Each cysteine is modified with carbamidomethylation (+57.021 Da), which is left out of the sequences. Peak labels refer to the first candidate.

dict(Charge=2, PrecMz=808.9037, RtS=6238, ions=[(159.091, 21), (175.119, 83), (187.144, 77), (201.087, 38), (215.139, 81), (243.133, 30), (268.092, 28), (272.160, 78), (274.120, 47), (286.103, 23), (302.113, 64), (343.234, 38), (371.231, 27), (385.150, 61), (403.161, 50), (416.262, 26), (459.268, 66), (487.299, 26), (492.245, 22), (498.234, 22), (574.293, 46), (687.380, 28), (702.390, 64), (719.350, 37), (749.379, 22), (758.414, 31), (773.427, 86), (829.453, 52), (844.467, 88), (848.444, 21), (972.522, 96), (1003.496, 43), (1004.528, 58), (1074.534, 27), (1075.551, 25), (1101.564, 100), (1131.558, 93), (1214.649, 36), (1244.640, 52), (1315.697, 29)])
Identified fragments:
- 159.091: immonium W
- 175.119: y1
- 187.144: internal-TL-28
- 215.139: internal-TL
- 243.133: internal-LE
- 274.120: a2
- 302.113: b2
- 385.150: b3-18
- 403.161: b3
- 416.262: y4
- 487.299: y5
- 498.234: b4-18
- 702.390: y7
- 773.427: y8
- 844.467: y9
- 972.522: y10
- 1101.564: y11
- 1214.649: y12
- 1315.697: y13
ID: DWTLEQAASQAGLAR [almost certain, 99%]
Mods: none; Share of listed intensity explained: 56%; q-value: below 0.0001

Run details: Species in the dataset: Alteromonas macleodii and Ruegeria pomeroyi DSS-3. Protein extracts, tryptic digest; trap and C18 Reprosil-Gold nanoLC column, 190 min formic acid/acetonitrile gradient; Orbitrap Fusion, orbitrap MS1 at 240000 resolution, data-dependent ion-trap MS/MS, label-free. The sample: strain: DSS-3; material: cells; medium: glucose + acetate. Proteins were cut into peptides with trypsin. Instrument: Orbitrap Fusion.